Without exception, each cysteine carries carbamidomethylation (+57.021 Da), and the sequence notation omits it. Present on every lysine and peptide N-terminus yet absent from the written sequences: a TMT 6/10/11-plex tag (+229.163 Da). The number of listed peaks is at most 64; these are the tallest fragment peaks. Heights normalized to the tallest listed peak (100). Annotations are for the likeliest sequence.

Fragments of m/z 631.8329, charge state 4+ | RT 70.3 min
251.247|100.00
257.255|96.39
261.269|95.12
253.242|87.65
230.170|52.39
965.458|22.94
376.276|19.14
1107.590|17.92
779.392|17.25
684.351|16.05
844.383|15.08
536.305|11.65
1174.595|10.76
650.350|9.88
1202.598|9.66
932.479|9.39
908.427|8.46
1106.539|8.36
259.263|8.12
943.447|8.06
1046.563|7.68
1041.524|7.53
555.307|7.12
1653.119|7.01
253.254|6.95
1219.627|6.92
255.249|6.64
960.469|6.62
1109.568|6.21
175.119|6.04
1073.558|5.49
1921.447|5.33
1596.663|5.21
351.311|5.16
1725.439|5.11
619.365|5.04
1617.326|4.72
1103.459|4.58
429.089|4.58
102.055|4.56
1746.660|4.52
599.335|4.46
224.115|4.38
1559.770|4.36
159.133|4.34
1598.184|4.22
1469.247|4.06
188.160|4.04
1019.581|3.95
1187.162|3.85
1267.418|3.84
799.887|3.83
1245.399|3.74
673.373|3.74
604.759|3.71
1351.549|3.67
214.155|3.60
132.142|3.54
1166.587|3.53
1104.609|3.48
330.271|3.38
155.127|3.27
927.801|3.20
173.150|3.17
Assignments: 376.28 y1 +K; 536.31 y2 +C; 650.35 y3 +N; 779.39 y4 +E; 908.43 y5 +E; 965.46 y6 +G; 555.31 y10+++; 960.47 b6; 1073.56 b7 +I; 1202.60 b8 +E; 684.35 b4-NH3; 844.38 b5-NH3; 943.45 b6-NH3; 932.48 a6; 102.06 immonium E; 230.17 whole tag
Top hit: ARDECVIEKGEENCK (high, 99%)
Formula: C96[13C]12H181N26[15N]3O35S2 | Calculated mass: 2523.3030 Da | Error: -0.2 ppm | Matched intensity: 27% | Bonds covered: 10 of 14 | Taxon: Mytilus galloprovincialis | Stretches of unproven order: A1-C5

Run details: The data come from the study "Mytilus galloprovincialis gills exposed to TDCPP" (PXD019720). The sample is from Mytilus galloprovincialis. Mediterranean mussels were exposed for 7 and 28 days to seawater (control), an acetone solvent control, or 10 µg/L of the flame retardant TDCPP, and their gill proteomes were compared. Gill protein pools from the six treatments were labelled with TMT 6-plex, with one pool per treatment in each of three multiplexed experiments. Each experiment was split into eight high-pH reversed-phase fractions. Gill proteins extracted in urea/thiourea/CHAPS, pooled (4 gills), acetone-precipitated, reduced, alkylated, trypsin-digested, TMT6plex-labelled, high-pH reversed-phase fractionated (8 fractions); nanoLC-MS/MS on an LTQ Orbitrap Elite. Proteolysis was carried out with trypsin. Note that the instrument was LTQ Orbitrap Elite.